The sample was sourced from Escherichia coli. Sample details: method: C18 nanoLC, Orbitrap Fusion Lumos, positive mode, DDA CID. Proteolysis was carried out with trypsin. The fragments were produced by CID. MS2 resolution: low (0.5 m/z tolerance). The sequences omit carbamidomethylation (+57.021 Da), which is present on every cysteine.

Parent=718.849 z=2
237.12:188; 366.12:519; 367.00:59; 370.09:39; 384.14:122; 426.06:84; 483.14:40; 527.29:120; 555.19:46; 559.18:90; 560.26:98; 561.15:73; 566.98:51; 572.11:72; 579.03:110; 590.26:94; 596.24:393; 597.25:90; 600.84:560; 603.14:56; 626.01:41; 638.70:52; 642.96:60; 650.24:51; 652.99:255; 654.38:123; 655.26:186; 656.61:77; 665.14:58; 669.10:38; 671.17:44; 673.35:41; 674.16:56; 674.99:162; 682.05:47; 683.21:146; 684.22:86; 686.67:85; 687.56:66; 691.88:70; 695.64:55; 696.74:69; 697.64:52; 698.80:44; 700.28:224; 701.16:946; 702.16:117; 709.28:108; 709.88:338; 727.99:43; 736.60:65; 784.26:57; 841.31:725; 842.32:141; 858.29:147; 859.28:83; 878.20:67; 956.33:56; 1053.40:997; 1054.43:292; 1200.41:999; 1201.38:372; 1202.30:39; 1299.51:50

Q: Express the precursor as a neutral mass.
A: 1435.683 Da, i.e. (m/z − 1.00728) × 2.

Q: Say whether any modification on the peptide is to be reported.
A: No, there is none to report.

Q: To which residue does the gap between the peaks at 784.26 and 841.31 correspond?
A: Spacing 57.05 -> glycine (G), residue mass 57.02.

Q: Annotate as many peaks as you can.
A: 559.18 y5; 784.26 y7; 841.31 y8; 956.33 y9; 1053.40 y10; 527.29 y10 2+; 1200.41 y11; 600.84 y11 2+; 1299.51 y12; 650.24 y12 2+; 237.12 b2; 384.14 b3; 596.24 b5; 878.20 b8; 366.12 b3-H2O; 709.88 prec-H2O 2+; 367.00 b3-H2O isotope; 597.25 b5 isotope; 842.32 y8 isotope; 1054.43 y10 isotope; 1201.38 y11 isotope

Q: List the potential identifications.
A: HVFPDGPQPTGER (near certain, 99%)

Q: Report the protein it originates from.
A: Peptide methionine sulfoxide reductase MsrB (msrB, P0A748), residues 104 to 116.

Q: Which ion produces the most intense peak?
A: That's y11 at m/z 1200.41, in other words the last 11 residues (FPDGPQPTGER), charge 1+.